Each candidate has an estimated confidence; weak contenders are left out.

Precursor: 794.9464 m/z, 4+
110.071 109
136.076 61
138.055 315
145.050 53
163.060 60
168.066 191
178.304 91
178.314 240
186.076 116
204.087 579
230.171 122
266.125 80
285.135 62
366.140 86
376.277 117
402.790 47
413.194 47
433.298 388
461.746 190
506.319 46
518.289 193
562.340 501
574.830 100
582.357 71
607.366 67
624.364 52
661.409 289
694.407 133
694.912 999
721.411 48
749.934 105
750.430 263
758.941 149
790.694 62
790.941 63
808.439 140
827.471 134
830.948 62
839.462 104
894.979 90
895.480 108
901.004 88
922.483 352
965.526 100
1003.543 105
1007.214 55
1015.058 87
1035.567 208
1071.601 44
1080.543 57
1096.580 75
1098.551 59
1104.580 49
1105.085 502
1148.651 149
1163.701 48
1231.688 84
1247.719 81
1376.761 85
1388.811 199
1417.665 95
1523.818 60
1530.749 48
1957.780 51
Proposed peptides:
1) (+229.16)-YLTSNNLLVEFHQPQTEEAK(+229.16)K(+229.16)	very strong, 99%
Modified residues: a TMT 6/10/11-plex tag on the N-terminus, a TMT 6/10/11-plex tag on K20 and a TMT 6/10/11-plex tag on K21
Elemental formula: C135[13C]12H233N32[15N]3O42
Intensity explained: 48%
Cleavages seen: 14 of 20
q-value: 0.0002
Order not shown by the fragments: Y1-L2, S4-N5, P14-Q15, T16-E18, A19-K20
Annotated peaks:
110.071	Imm-H
136.076	Imm-Y
230.171	cleaved tag
266.125	HQ internal
285.135	FH internal
376.277	y1
402.790	y3^2+
413.194	FHQ internal
506.319	b2
582.357	y6^2+
607.366	b3
694.912	y8^2+
749.934	y9-18^2+
750.430	y9-17^2+
758.941	y9^2+
790.694	prec-17^4+
790.941	prec-17^4+ M+1
808.439	b5
827.471	y10^2+
830.948	b12^2+
894.979	b13^2+
895.480	b13^2+ M+1
901.004	y11^2+
922.483	b6
965.526	y12^2+
1015.058	y13^2+
1035.567	b7
1071.601	y14^2+
1148.651	b8
1163.701	y6
1247.719	b9
1376.761	b10
1388.811	y8
1523.818	b11

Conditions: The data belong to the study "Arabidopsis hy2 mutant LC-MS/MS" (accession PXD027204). Organism(s): Arabidopsis thaliana. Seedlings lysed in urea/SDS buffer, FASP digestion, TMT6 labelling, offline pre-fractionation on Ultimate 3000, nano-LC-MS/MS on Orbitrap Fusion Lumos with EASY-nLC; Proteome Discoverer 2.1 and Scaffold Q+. Sample conditions: strain: Col-4; material: seedlings; genotype: wild type; medium: half-strength Murashige and Skoog, 1% sucrose, agar; fraction: 5. Proteins were cut into peptides with trypsin. For these measurements the instrument was Orbitrap Fusion Lumos and fragmentation was done by HCD.